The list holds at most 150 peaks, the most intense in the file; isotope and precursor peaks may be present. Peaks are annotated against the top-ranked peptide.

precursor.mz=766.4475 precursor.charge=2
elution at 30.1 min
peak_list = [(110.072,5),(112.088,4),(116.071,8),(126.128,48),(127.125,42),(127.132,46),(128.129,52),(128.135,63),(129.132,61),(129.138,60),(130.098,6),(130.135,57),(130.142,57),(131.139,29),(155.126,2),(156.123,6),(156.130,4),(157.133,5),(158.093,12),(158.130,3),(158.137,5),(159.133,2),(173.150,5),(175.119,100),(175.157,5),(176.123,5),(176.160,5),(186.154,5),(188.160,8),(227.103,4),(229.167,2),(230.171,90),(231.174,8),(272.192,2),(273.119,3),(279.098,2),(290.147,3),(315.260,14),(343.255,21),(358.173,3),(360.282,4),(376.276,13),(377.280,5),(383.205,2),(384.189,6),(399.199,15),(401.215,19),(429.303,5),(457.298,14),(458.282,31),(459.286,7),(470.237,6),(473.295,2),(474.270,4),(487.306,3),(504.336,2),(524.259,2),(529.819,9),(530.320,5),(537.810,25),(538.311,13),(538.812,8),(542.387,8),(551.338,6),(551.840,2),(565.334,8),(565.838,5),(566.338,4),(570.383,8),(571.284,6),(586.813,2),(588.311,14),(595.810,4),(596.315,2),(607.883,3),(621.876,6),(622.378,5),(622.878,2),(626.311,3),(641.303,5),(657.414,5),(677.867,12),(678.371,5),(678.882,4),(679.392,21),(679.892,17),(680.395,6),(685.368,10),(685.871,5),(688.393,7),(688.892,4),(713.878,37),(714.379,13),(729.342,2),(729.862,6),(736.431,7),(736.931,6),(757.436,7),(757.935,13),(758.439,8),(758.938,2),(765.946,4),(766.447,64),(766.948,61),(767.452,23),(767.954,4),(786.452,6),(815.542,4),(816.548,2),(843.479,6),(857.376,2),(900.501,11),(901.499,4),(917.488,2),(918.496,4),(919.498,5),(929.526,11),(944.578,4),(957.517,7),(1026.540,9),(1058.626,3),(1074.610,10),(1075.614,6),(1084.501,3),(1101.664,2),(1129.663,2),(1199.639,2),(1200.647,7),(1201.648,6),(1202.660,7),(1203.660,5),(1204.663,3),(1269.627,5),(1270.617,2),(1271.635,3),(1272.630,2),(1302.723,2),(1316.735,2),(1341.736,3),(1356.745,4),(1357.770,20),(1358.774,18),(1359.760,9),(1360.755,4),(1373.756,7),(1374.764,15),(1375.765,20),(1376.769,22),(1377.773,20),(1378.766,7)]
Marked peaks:
y1 +R 175.12
y2 +D 290.15
y4 +AI 474.27
y5 +N 588.31
y7 +K(tmt)E 1074.61
y7++ 537.81
b1 +(tmt)-L 343.26
b2 +D 458.28
b3 +K(tmt) 815.54
b4 +E 944.58
b5 +N 1058.63
b5++ 529.82
b6 +A 1129.66
b6++ 565.33
b7++ +I 621.88
b8 +D 1357.77
b8++ 679.39
y1-NH3 158.09
y2-NH3 273.12
y5-NH3 571.28
y8-NH3++ 586.81
a1 315.26
a6 1101.66
p-H2O++ 757.44
p-NH3++ 757.94
p++ 766.45
imm. R-NH3 112.09
tag ion 230.17
tag reporter 126.13
tag reporter 127.13
tag reporter 127.13
tag reporter 128.13
tag reporter 128.14
tag reporter 129.13
tag reporter 129.14
tag reporter 130.14
tag reporter 130.14
tag reporter 131.14
y1 isotope 176.12
tag ion isotope 231.17
b2 isotope 459.29
b5++ isotope 530.32
y7++ isotope 538.31
y7++ 2nd isotope 538.81
b6++ isotope 565.84
b6++ 2nd isotope 566.34
b7++ isotope 622.38
b7++ 2nd isotope 622.88
b8++ isotope 679.89
b8++ 2nd isotope 680.40
p-NH3++ isotope 758.44
p-NH3++ 2nd isotope 758.94
p++ isotope 766.95
p++ 2nd isotope 767.45
p++ 3rd isotope 767.95
b3 isotope 816.55
y7 isotope 1075.61
b8 isotope 1358.77
Candidates:
1) (tmt)-LDK(tmt)ENAIDR | 50%
2) (tmt)-LDK(tmt)ENALDR | 50%
I/L variants: identical fragment masses.
Precursor neutral mass: 1530.880 Da

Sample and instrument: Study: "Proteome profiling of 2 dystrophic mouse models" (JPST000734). The sample under study is from Mus musculus. Proteome profiling of tibialis anterior muscle from wild-type C57BL/6 mice and two dystrophin-deficient Duchenne muscular dystrophy models (mdx and mdx52) at three ages, with three mice per group. Each age was analysed as one TMT10 set containing all three genotypes, then fractionated by peptide isoelectric focusing. Cleaved with trypsin. Instrument: Q Exactive (fragmentation by HCD).